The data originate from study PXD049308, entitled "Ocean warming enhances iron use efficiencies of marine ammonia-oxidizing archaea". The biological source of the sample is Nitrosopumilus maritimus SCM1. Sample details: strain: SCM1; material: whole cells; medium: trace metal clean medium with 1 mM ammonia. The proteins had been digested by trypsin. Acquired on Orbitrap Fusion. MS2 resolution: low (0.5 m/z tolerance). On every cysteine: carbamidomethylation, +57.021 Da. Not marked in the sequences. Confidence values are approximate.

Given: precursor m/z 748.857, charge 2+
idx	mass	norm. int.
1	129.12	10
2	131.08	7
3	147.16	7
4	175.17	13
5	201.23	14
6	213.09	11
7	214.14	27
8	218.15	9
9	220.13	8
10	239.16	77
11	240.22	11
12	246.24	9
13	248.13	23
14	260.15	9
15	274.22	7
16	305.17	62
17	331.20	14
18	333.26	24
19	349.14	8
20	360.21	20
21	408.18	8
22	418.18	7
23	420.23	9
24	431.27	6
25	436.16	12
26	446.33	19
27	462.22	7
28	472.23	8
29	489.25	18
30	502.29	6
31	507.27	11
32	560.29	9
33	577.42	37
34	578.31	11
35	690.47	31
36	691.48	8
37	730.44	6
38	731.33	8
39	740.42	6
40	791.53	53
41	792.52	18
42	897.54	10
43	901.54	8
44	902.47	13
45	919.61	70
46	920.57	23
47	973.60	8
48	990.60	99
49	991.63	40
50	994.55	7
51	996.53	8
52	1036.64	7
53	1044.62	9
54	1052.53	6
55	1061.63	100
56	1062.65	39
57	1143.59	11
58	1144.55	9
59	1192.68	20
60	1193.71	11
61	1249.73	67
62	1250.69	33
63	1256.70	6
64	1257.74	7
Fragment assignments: 175.17 -> y1 +R, 246.24 -> y2 +A, 333.26 -> y3 +S, 446.33 -> y4 +L, 577.42 -> y5 +M, 690.47 -> y6 +I, 791.53 -> y7 +T, 919.61 -> y8 +Q, 990.60 -> y9 +A, 1061.63 -> y10 +A, 1192.68 -> y11 +M, 1249.73 -> y12 +G, 248.13 -> b2 +SC, 305.17 -> b3 +G, 436.16 -> b4 +M, 507.27 -> b5 +A, 578.31 -> b6 +A, 901.54 -> y8-H2O, 973.60 -> y9-NH3, 1044.62 -> y10-NH3, 418.18 -> b4-H2O, 489.25 -> b5-H2O, 560.29 -> b6-H2O, 902.47 -> b9-H2O, 220.13 -> a2, 408.18 -> a4, 691.48 -> y6 iso1, 792.52 -> y7 iso1, 920.57 -> y8 iso1, 991.63 -> y9 iso1, 1062.65 -> y10 iso1, 1193.71 -> y11 iso1, 1250.69 -> y12 iso1
What it could be:
* SCGMAAQTIMLSAR	near certain, 99%
Calculated mass: 1495.6945 Da; Explained intensity: 72%; Cleavages seen: 12 of 13; Neutral mass: 1495.699 Da; Order taken from the database: S1-C2